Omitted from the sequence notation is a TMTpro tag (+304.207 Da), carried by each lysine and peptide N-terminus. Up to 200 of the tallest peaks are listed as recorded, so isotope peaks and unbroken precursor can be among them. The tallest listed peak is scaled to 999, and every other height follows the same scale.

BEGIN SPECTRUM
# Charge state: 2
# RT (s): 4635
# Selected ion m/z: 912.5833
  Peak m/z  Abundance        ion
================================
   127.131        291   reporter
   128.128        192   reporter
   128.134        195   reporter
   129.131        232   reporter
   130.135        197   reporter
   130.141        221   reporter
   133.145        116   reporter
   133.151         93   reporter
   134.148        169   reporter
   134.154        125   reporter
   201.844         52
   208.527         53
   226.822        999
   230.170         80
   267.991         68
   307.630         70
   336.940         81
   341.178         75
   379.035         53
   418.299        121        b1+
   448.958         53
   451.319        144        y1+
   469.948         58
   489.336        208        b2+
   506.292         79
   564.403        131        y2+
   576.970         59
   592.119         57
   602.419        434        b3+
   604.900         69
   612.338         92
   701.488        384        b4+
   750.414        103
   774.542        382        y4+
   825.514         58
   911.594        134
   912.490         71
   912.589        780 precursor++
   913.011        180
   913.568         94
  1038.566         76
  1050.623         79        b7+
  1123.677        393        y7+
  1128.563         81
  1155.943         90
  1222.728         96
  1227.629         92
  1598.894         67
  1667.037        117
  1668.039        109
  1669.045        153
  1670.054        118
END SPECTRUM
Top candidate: LAIVPDHPLLK
Confidence in the match: 99%
Chemical formula: C74[13C]14H148N16[15N]4O20
Theoretical neutral mass: 1823.1530 Da
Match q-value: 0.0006
Neutral mass: 1823.152 Da
Likely also present: NSLMSYQVFK/2 at m/z 913.01, with 506.292 = b2+, 750.414 = b4+, 825.514 = y4+, 1128.563 = b7+, 1227.629 = b8+

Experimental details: Proteins were subjected to digestion with trypsin. What were the spectra measured on? Orbitrap Fusion Lumos.